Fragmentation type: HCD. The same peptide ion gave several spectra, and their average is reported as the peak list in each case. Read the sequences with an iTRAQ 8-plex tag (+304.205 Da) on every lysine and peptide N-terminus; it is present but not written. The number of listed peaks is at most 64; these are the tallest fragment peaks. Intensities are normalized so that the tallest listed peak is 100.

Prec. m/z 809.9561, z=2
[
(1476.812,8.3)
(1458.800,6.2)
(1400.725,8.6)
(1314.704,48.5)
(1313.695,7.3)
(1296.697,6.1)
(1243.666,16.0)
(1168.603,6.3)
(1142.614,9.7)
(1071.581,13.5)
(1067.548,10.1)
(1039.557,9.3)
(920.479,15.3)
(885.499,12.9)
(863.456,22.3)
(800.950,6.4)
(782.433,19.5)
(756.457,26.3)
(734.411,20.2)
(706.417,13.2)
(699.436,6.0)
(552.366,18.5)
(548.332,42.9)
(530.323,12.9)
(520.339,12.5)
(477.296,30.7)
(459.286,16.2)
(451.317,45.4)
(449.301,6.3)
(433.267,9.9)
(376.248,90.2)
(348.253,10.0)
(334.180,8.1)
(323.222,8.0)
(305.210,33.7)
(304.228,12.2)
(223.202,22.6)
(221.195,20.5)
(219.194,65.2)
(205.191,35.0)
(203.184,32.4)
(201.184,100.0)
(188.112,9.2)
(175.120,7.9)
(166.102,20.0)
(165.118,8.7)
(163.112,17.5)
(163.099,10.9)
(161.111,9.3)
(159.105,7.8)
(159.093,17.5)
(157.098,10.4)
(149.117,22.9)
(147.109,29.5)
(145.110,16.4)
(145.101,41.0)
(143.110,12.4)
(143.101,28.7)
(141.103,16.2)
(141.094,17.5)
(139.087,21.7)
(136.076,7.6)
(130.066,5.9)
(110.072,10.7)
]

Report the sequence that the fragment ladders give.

Precursor: m/z 809.9561; charge: 2+; neutral mass: 1617.898 Da.

y ions read from the C-terminal end; the starting point is water plus a proton (19.018):
y1 451.317: +432.299 = K(+304.21)
y2 552.366: +101.049 = T
y3 699.436: +147.070 = F
y4 756.457: +57.021 = G
y5 885.499: +129.042 = E
y6 1071.581: +186.082 = W
y7 1142.614: +71.033 = A
y8 1243.666: +101.052 = T
Interval from the last y ion to the full peptide (MH+): 375.24 = A with the terminal +304.21

Here is the b series, read from the N-terminus and starting from a proton (1.007):
b1 376.248: +375.241 = A with the terminal +304.21
b2 477.296: +101.048 = T
b3 548.332: +71.036 = A
b4 734.411: +186.079 = W
b5 863.456: +129.045 = E
b6 920.479: +57.023 = G
b7 1067.548: +147.069 = F
b8 1168.603: +101.055 = T
Last b -> MH+ - H2O (whole peptide): 432.29 = K(+304.21)

For the matched peptide, ATAWEGFTK, the calculated mass is 1617.898 Da.

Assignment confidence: very high
Fragment assignments:
- y1 +K, 451.317
- y2 +T, 552.366
- y3 +F, 699.436
- y4 +G, 756.457
- y5 +E, 885.499
- y6 +W, 1071.581
- y7 +A, 1142.614
- y8 +T, 1243.666
- b1 +A, 376.248
- b2 +T, 477.296
- b3 +A, 548.332
- b4 +W, 734.411
- b5 +E, 863.456
- b6 +G, 920.479
- b7 +F, 1067.548
- b8 +T, 1168.603
- b2-H2O, 459.286
- b3-H2O, 530.323
- a1, 348.253
- a2, 449.301
- a3, 520.339
- a4, 706.417
- a7, 1039.557
- precursor-H2O²⁺, 800.950
- Imm-W, 159.093
- tag ion, 305.210